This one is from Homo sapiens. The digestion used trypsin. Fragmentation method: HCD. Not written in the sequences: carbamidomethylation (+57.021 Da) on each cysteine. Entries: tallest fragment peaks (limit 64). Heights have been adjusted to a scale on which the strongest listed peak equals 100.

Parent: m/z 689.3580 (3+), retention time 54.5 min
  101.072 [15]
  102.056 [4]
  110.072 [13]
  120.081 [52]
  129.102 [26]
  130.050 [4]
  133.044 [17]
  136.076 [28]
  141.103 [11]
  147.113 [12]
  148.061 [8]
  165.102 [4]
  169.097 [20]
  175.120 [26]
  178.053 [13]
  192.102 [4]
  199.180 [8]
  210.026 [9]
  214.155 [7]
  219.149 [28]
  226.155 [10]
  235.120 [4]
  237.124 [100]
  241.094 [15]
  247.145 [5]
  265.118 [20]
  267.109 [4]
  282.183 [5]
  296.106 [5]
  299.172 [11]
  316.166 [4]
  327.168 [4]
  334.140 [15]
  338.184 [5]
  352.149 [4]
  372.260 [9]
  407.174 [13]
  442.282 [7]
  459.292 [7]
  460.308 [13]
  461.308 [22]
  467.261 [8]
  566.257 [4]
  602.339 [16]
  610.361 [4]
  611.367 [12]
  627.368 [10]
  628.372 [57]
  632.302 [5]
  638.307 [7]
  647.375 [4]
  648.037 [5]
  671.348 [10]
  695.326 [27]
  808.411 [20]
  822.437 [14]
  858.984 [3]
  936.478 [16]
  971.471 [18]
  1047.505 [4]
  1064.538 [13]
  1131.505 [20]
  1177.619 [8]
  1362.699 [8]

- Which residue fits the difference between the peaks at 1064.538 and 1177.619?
  Gap: 113.081 | Match: leucine or isoleucine (L/I) | Residue mass: 113.084

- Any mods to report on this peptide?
  No, none to report.

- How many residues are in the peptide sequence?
  Residues: 20.

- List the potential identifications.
  TYSAPAINAIQGGSFESPKK
ID confidence: 99%

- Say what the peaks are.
  237.124 a2+
120.081 Imm-F
136.076 Imm-Y
129.102 y1-H2O+
265.118 b2+
936.478 y9+
101.072 Imm-Q
334.140 b3-H2O+
822.437 y7+
1064.538 y10+
147.113 y1+
299.172 internal AIN
372.260 y3+
1177.619 y11+
467.261 internal PAINA
1362.699 y13+
459.292 y4+
282.183 internal PAI
1047.505 y10-NH3+
327.168 internal SAPA
352.149 b3+
102.056 Imm-E

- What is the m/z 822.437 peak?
  m/z 822.437 is y7+: the last 7 residues (SFESPKK), charge 1+.